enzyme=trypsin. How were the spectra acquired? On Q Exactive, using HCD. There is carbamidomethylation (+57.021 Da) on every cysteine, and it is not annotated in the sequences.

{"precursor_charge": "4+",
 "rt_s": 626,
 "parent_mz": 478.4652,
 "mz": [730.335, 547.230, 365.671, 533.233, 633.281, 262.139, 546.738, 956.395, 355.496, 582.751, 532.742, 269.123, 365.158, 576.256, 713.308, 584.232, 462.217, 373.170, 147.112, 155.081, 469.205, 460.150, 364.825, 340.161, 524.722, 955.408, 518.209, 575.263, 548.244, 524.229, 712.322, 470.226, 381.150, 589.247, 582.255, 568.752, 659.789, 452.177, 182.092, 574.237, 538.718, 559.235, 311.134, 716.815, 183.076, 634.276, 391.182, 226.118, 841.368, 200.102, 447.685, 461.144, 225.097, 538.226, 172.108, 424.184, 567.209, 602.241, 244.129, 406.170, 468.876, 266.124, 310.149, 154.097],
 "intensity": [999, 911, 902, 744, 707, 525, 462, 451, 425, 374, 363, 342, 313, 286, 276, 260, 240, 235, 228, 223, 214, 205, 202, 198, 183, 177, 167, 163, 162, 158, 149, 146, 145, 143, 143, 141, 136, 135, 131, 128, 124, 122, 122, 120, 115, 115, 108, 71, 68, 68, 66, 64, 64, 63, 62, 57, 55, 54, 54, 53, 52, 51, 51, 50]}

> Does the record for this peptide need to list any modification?
Nope.

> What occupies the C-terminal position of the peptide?
K, lysine.

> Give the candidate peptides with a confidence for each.
* QAQQHHQDHAPGNAEDK (very high)

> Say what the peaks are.
730.335 is b6 | 547.230 is b9-NH3++ | 365.671 is b6++ | 633.281 is y6 | 262.139 is y2 | 546.738 is b9-H2O++ | 956.395 is b8-NH3 | 582.751 is b10-NH3++ | 269.123 is int PGN | 576.256 is y5 | 713.308 is b6-NH3 | 584.232 is int PGNAED | 462.217 is y4 | 373.170 is y3-H2O | 147.112 is y1 | 155.081 is int PG | 469.205 is int PGNAE | 340.161 is int APGN | 955.408 is b8-H2O | 518.209 is int HHQD | 575.263 is b5-H2O | 712.322 is b6-H2O | 381.150 is int HQD | 582.255 is b10-H2O++ | 659.789 is y12++ | 182.092 is b2-H2O | 559.235 is y5-NH3 | 311.134 is b3-NH3 | 183.076 is b2-NH3 | 391.182 is y3 | 226.118 is int APG | 841.368 is b7-NH3 | 200.102 is b2 | 172.108 is a2 | 244.129 is y2-H2O | 266.124 is int QH | 310.149 is b3-H2O

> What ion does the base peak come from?
The signal at m/z 730.335 is annotated b6: the first 6 residues (QAQQHH), charge 1+.

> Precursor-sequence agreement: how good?
The calculated m/z is 478.4677, so the error is -5.1 ppm.